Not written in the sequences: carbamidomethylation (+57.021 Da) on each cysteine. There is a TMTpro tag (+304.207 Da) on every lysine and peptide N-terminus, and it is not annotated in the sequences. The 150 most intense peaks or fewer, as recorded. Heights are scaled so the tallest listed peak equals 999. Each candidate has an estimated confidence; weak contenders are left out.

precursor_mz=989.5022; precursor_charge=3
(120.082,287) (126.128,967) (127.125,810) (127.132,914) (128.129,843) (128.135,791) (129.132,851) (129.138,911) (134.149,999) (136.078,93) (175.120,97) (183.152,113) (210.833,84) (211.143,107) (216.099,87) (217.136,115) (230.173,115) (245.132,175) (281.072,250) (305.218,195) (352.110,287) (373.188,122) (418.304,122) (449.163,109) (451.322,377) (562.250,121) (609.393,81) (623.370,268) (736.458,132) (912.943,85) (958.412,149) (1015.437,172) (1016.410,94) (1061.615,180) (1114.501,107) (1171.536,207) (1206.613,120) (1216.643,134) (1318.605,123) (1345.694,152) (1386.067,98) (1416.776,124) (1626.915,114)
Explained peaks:
y1 +K 451.322
y3 +GD 623.370
y4 +I 736.458
y7 +PDL 1061.615
b5 958.412
b6 +G 1015.437
b7 +V 1114.501
b8 +G 1171.536
b9 +F 1318.605
int QS 216.099
int FP-CO 217.136
int FP 245.132
int PFQ 373.188
F immonium 120.082
Y immonium 136.078
whole tag 305.218
reporter ion 126.128
reporter ion 127.125
reporter ion 127.132
reporter ion 128.129
reporter ion 128.135
reporter ion 129.132
reporter ion 129.138
reporter ion 134.149
Sequences that fit:
1. EMYDDGVGFPFQSQPDLIGDK, very likely
Molecular formula: C121[13C]14H202N26[15N]4O42S | Bonds covered: 9 of 20 | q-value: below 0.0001 | Measured neutral mass: 2965.485 Da | Order not fixed by the main ion series: E1-D5, P10-Q14, P15-L17, G19-D20

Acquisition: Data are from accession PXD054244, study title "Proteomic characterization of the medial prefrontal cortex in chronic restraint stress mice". The sample was prepared from Mus musculus. Recorded for this sample: material: medial prefrontal cortex. Protease used: trypsin. Acquired on Orbitrap Fusion Lumos.